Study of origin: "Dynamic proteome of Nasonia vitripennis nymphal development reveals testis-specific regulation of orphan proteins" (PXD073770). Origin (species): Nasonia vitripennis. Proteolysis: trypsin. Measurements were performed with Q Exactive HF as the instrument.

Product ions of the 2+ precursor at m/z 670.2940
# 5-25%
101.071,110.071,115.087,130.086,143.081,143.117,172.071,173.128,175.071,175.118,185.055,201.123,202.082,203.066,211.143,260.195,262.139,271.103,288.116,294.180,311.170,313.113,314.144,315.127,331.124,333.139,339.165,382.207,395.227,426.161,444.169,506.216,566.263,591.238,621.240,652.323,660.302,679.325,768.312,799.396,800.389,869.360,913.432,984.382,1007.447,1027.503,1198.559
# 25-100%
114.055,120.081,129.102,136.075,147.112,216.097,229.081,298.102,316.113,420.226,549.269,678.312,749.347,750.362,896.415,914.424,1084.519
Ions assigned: 147.112 is y1, 260.195 is y2, 420.226 is y3, 549.269 is y4, 678.312 is y5, 749.347 is y6, 896.415 is y7, 114.055 is b1, 229.081 is b2, 316.113 is b3, 444.169 is b4, 591.238 is b5, 129.102 is y1-18, 130.086 is y1-17, 660.302 is y5-18, 1007.447 is y8-17, 298.102 is b3-18, 426.161 is b4-18, 288.116 is a3, 175.071 is internal-DS-28, 185.055 is internal-DS-18, 203.066 is internal-DS, 216.097 is internal-SQ, 313.113 is internal-DSQ-18, 331.124 is internal-DSQ, 101.071 is Q immonium, 120.081 is F immonium
Peptide matches:
  [Acetyl]-ADSQFAEEC[Carbamidomethyl]LK	secure, 99%
PTMs: acetylation on the N-terminus and carbamidomethylation on C9; Molecular formula: C56H86N14O22S; Calculated mass: 1338.5762 Da; Intensity explained: 60%; Backbone bonds with an ion: 10 of 10; Observed mass: 1338.573 Da; Stretches of unproven order: none
Probable co-eluting peptide: AANGLDFEQTFK, charge 2, m/z 670.83; its peaks: 143.081 is b2, 294.180 is y2, 314.144 is b4, 395.227 is y3, 799.396 is y6, 914.424 is y7, 1027.503 is y8